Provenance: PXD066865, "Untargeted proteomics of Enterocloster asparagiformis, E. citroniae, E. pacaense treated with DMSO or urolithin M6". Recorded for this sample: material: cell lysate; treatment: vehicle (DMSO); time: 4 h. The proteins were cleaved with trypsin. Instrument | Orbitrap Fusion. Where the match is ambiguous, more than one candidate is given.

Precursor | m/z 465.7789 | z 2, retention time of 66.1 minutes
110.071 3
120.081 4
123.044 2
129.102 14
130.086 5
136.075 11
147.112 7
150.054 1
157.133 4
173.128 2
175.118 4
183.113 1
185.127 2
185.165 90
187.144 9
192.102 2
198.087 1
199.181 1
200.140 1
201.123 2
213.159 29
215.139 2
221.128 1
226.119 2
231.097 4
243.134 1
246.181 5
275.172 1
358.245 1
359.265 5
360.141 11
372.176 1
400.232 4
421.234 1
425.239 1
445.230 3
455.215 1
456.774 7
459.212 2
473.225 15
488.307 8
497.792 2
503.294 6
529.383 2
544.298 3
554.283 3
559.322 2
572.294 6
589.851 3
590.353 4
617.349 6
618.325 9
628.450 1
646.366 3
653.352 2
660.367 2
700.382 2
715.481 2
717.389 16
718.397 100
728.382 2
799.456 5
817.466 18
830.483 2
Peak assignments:
  147.112 y1 +K
  246.181 y2 +V
  359.265 y3 +L
  488.307 y4 +E
  617.349 y5 +E
  718.397 y6 +T
  817.466 y7 +V
  213.159 b2 +IV
  572.294 b5 +TEE
  129.102 y1-H2O
  130.086 y1-NH3
  700.382 y6-H2O
  799.456 y7-H2O
  400.232 y7-H2O²⁺
  425.239 b4-H2O
  554.283 b5-H2O
  185.165 a2
  544.298 a5
  456.774 precursor-H2O²⁺
  173.128 internal-VT-CO
  183.113 internal-VT-H2O
  201.123 internal-VT
  215.139 internal-EL-CO
  231.097 internal-TE
  243.134 internal-EL
  360.141 internal-TEE
  372.176 internal-EEL
  473.225 internal-TEEL
What it could be:
* IVTEELVK - 99%
Theoretical neutral mass: 929.5433 Da
Share of listed intensity explained: 75%
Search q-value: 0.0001